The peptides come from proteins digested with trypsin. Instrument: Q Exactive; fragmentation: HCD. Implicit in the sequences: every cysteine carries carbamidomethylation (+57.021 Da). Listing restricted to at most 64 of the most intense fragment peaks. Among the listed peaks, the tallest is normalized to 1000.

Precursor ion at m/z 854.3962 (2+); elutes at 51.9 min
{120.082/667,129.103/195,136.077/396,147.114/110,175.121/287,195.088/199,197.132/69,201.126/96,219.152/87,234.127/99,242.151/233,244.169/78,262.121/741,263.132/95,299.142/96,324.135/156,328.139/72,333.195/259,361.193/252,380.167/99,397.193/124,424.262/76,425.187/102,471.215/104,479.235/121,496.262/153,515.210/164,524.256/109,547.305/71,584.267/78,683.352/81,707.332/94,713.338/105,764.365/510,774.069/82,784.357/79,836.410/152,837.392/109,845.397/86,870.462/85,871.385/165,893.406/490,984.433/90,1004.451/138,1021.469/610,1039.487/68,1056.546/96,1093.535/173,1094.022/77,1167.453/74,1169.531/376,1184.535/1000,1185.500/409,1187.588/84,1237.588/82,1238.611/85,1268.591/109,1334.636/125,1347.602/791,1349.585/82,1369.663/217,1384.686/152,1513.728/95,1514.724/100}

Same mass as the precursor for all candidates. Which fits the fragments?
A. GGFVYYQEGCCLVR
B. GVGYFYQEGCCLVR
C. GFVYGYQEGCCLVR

A, GGFVYYQEGCCLVR.

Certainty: very strong
Identified fragments: 120.082 (immonium F) | 136.077 (immonium Y) | 175.121 (y1+) | 234.127 (a3+) | 262.121 (b3+) | 333.195 (a4+) | 361.193 (b4+) | 496.262 (a5+) | 524.256 (b5+) | 547.305 (y4+) | 584.267 (y9-NH3++) | 707.332 (y5+) | 764.365 (y6+) | 845.397 (precursor-H2O++) | 893.406 (y7+) | 984.433 (b9-NH3+) | 1004.451 (y8-NH3+) | 1021.469 (y8+) | 1184.535 (y9+) | 1347.602 (y10+)